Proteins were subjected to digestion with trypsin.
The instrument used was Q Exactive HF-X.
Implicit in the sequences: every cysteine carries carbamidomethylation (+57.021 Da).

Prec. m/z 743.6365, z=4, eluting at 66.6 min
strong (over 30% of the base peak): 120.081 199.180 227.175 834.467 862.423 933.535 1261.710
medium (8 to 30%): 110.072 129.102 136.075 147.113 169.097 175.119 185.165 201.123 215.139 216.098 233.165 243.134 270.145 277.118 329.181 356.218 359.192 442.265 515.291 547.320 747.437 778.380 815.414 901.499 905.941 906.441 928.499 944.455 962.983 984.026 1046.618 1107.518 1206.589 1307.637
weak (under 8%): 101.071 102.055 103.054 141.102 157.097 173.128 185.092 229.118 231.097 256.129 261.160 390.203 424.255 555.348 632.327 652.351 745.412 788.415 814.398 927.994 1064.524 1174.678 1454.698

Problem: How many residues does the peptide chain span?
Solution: 25 residues long.

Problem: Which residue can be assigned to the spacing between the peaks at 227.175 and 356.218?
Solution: For a gap of 129.043, the match is glutamate (E), with residue mass 129.043.

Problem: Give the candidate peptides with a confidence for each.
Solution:
- IIELFEVGFLSPATFTVYEYHRPDK, probability 0.99

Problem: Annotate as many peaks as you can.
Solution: 147.113 (y_1+); 359.192 (y_3+); 515.291 (y_4+); 652.351 (y_5+); 815.414 (y_6+); 944.455 (y_7+); 1107.518 (y_8+); 1206.589 (y_9+); 1307.637 (y_10+); 1454.698 (y_11+); 778.380 (y_12++); 862.423 (y_14++); 905.941 (y_15++); 1064.524 (y_18++); 227.175 (b_2+); 356.218 (b_3+); 745.412 (b_6+); 901.499 (b_8+); 129.102 (y_1-H2O+); 199.180 (a_2+); 141.102 (internal-PA-CO); 157.097 (internal-VG); 169.097 (internal-PA); 173.128 (internal-LS-CO); 185.092 (internal-SP); 201.123 (internal-LS); 215.139 (internal-IE-CO); 229.118 (internal-EV); 233.165 (internal-LF-CO); 243.134 (internal-IE); 256.129 (internal-SPA); 261.160 (internal-LF); 270.145 (internal-PAT); 277.118 (internal-FE); 390.203 (internal-ELF); 102.055 (immonium E); 110.072 (immonium H); 120.081 (immonium F); 136.075 (immonium Y); 906.441 (y_15++ iso1)
Likely also present: LISQIVSSITASLR, 2+, precursor 744.45. Ions: 175.119 (y_1+); 442.265 (b_4+); 547.320 (y_5+); 555.348 (b_5+); 747.437 (y_7+); 834.467 (y_8+); 933.535 (y_9+); 1046.618 (y_10+); 1174.678 (y_11+); 1261.710 (y_12+)